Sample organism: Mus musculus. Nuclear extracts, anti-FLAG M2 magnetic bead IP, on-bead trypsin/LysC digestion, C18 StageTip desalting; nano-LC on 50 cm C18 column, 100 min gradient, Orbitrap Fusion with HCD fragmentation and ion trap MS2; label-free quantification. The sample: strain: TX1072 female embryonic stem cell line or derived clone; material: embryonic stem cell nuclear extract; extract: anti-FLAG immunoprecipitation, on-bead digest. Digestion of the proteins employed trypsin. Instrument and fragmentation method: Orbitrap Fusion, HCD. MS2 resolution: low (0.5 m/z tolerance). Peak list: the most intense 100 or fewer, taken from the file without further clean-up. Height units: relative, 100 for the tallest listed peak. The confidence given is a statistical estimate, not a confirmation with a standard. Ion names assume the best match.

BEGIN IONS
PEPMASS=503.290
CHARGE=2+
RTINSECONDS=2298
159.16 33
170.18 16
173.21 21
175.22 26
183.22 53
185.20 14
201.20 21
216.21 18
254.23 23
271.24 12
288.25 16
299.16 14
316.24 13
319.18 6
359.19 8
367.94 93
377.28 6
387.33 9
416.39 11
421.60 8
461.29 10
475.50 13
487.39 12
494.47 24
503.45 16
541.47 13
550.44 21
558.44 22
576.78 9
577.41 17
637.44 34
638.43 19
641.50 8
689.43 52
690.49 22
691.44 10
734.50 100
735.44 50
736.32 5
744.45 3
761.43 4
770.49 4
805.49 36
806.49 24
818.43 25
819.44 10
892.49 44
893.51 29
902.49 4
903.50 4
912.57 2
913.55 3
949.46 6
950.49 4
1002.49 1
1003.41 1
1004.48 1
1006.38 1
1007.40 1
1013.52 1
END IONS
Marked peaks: 175.22 y1 +R, 387.33 y3 +LV, 550.44 y4 +Y, 637.44 y5 +S, 319.18 y5^2+, 734.50 y6 +P, 367.94 y6^2+, 805.49 y7 +A, 892.49 y8 +S, 201.20 b2 +LS, 183.22 b2-H2O, 254.23 b3-H2O, 173.21 a2, 494.47 prec-H2O^2+, 735.44 y6 13C, 806.49 y7 13C, 893.51 y8 13C
Best match: LSAPSYLVR (0.98)
Chemical formula: C46H76N12O13; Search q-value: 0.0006; Taxon: Mus musculus